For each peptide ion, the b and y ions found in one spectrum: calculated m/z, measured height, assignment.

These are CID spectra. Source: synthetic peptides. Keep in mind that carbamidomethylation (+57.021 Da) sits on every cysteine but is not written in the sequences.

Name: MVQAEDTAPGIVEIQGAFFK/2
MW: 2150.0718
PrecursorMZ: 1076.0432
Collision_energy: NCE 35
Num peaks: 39
359.1747 1 b3
430.2119 1 b4
441.2496 2 y3
512.2867 1 y4
559.2545 2 b5
569.3082 3 y5
576.3266 1 y10++
653.3637 1 y12++
674.2814 2 b6
697.3668 4 y6
739.4061 1 y14++
775.3291 4 b7
796.9196 1 y15++
810.4509 5 y7
846.3662 23 b8
861.4409 1 y16++
896.9594 1 y17++
939.4935 9 y8
943.4189 2 b9
960.9887 5 y18++
1000.4404 9 b10
1038.5619 14 y9
1113.5245 5 b11
1151.6459 2 y10
1208.6674 2 y11
1212.5929 3 b12
1305.7201 100 y12
1341.6355 2 b13
1376.7573 10 y13
1454.7196 2 b14
1477.8049 5 y14
1582.7781 2 b15
1592.8319 4 y15
1639.7996 1 b16
1710.8367 2 b17
1721.8745 2 y16
1792.9116 1 y17
1857.9052 1 b18
1920.9702 1 y18

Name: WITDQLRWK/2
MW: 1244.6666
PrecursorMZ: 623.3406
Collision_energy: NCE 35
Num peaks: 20
300.1707 18 b2
333.1921 9 y2
365.7216 2 y5++
401.2183 6 b3
423.2350 2 y6++
457.2481 1 b7++
473.7589 46 y7++
489.2932 12 y3
516.2453 14 b4
530.3009 17 y8++
550.2878 4 b8++
602.3773 21 y4
644.3038 4 b5
730.4359 44 y5
757.3879 4 b6
845.4628 21 y6
913.4890 22 b7
946.5105 100 y7
1059.5946 4 y8
1099.5684 14 b8

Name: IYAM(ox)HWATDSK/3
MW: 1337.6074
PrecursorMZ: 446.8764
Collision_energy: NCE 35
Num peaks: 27
147.1128 1 y1
175.0895 4 y3++
234.1448 27 y2
261.1319 1 y5++
277.1547 17 b2
316.6467 1 b5++
348.1918 3 b3
349.1718 3 y3
354.1716 4 y6++
409.6863 5 b6++
422.7010 5 y7++
450.2195 1 y4
495.2272 2 b4
495.7287 2 b8++
496.2187 8 y8++
521.2566 6 y5
531.7373 100 y9++
553.2422 61 b9++
596.7582 3 b10++
613.2690 79 y10++
632.2861 3 b5
707.3359 3 y6
818.3654 1 b6
844.3948 2 y7
889.4025 1 b7
990.4502 1 b8
1062.4673 1 y9

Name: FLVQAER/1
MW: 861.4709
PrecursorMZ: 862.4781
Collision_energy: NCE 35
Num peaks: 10
261.1598 24 b2
304.1616 21 y2
360.2282 19 b3
375.1987 36 y3
488.2867 54 b4
503.2572 37 y4
559.3239 100 b5
602.3256 69 y5
688.3665 95 b6
715.4097 47 y6

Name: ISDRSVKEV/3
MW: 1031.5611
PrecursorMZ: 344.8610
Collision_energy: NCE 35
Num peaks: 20
118.0863 1 y1
188.1155 1 y3++
201.1234 2 b2
236.6293 1 b4++
247.1288 1 y2
280.1454 1 b5++
281.1658 1 y5++
316.1503 1 b3
329.6796 6 b6++
359.2163 1 y6++
375.2238 1 y3
393.7271 1 b7++
416.7298 19 y7++
460.2458 100 y8++
472.2514 1 b4
474.2922 1 y4
559.2834 1 b5
561.3243 1 y5
658.3519 1 b6
786.4468 1 b7